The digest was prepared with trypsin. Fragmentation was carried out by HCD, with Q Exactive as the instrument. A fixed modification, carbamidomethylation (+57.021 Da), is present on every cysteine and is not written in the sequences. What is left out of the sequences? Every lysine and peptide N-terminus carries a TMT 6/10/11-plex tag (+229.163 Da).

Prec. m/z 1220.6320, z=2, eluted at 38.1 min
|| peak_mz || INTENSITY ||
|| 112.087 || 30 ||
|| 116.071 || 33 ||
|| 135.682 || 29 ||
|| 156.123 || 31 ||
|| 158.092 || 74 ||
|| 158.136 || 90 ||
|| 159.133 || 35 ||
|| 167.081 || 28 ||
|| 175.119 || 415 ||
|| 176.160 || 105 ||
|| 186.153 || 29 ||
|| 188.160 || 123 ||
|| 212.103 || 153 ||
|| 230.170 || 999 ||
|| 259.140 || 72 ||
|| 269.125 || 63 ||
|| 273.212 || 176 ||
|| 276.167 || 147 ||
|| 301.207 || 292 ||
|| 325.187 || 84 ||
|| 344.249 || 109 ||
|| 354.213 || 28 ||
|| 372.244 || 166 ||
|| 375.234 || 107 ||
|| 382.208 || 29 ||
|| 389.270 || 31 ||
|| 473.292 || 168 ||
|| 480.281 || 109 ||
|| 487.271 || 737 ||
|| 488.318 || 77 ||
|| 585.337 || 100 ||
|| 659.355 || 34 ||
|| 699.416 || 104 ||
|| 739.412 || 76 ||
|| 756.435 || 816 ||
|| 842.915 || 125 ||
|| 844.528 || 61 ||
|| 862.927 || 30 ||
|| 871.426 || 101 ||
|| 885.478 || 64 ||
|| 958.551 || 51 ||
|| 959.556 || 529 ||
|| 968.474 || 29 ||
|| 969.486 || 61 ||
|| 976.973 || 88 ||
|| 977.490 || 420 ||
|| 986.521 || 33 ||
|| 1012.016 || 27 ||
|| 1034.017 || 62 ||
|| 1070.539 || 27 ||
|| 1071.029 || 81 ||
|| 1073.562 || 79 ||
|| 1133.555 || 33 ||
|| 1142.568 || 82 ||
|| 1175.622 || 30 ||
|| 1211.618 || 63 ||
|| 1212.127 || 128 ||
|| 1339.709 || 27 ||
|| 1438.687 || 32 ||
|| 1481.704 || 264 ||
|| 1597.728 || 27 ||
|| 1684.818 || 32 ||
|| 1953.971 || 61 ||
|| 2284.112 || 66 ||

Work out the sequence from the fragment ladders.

Precursor at m/z 1220.6320 and 2+, hence neutral mass 2439.249 Da.

y series from the C-terminal end, starting value H2O + H+ (19.018):
y1 175.119: +156.101 = R
y2 276.167: +101.048 = T
y3 375.234: +99.067 = V
y4 488.318: +113.084 = L/I
y6 699.416: +211.098 = a gap consistent with N + P
y7 756.435: +57.019 = G
y8 885.478: +129.043 = E
y9 986.521: +101.043 = T
y10 1073.562: +87.041 = S
y 1481.704: +408.142 = a gap, left open
y 1953.971: +472.267 = a gap consistent with D + K(+229.16)
Spacing between the final y ion and MH+: 486.29 = a gap consistent with A + W, after taking off the terminal +229.16

b series, reading in from the N-terminus, initial value a proton (1.007):
b1 301.207: +300.200 = A with the terminal +229.16
b2 372.244: +71.037 = A
b3 487.271: +115.027 = D
b4 844.528: +357.257 = K(+229.16)
b5 959.556: +115.028 = D
b 1684.818: +725.262 = a gap, left open

The steps fix AADKD{408.142}STEG{211.098}LVTR, where a mass stands for residues that they leave open. L is written for L/I.

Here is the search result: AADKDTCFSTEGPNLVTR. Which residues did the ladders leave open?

TC[Carbamidomethyl]F accounts for the 408.142 gap (calc. 408.147).
PN accounts for the 211.098 gap (calc. 211.096).
Whole peptide: calculated 2439.247 Da, measured 2439.249.

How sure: 0.99
Assignments:
112.087 → R-NH3 immonium
158.092 → y(1)-NH3
175.119 → y(1)
212.103 → PN internal
230.170 → cleaved tag
259.140 → y(2)-NH3
269.125 → GPN internal
273.212 → a(1)
276.167 → y(2)
301.207 → b(1)
325.187 → PNL internal
344.249 → a(2)
372.244 → b(2)
375.234 → y(3)
382.208 → GPNL internal
473.292 → DK internal
487.271 → b(3)
488.318 → y(4)
585.337 → y(5)-NH3
659.355 → ADKD internal
699.416 → y(6)
739.412 → y(7)-NH3
756.435 → y(7)
842.915 → b(11)^2
844.528 → b(4)
871.426 → b(12)^2
885.478 → y(8)
959.556 → b(5)
976.973 → b(14)^2
977.490 → y(15)^2
986.521 → y(9)
1070.539 → y(17)^2
1073.562 → y(10)
1211.618 → precursor-H2O^2
1212.127 → precursor-H2O^2 isotope
1481.704 → y(13)
1684.818 → b(11)
1953.971 → y(15)